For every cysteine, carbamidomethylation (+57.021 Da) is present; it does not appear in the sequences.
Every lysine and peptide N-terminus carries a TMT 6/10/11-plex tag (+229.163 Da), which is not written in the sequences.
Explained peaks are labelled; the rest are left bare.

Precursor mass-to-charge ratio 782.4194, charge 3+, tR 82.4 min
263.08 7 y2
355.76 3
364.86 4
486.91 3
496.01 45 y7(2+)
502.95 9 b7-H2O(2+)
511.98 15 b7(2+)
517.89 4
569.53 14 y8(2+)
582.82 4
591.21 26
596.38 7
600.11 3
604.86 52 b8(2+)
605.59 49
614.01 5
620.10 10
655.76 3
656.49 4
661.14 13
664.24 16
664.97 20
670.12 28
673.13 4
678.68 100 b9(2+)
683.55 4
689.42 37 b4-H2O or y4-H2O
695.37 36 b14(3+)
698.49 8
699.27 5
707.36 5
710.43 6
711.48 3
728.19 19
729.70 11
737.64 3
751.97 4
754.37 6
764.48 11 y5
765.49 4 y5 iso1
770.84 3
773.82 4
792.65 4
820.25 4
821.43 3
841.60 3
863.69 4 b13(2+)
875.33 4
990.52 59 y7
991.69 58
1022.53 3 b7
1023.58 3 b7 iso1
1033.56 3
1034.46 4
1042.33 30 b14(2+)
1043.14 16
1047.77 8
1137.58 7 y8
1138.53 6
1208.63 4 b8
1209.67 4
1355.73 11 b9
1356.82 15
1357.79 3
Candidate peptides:
  LHNLNSNWFPEGSKPF [99%]
Mods: only the fixed ones
Elemental formula: C104[13C]8H163N25[15N]2O28
Error: -0.3 ppm
Share of listed intensity explained: 52%
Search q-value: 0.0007
Protein match: Alpha-amylase 1A (AMY1A, P0DUB6)
Location: 229-244
Precursor neutral mass: 2344.236 Da
Specificity: one end was not made by the enzyme

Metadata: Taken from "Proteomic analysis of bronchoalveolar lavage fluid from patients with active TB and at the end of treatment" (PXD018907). Sample origin: Homo sapiens. Proteolysis was carried out with trypsin. MS2 spectra: CID, acquired on Orbitrap Fusion Lumos. Fragments were measured at unit resolution, so match them within 0.5 m/z.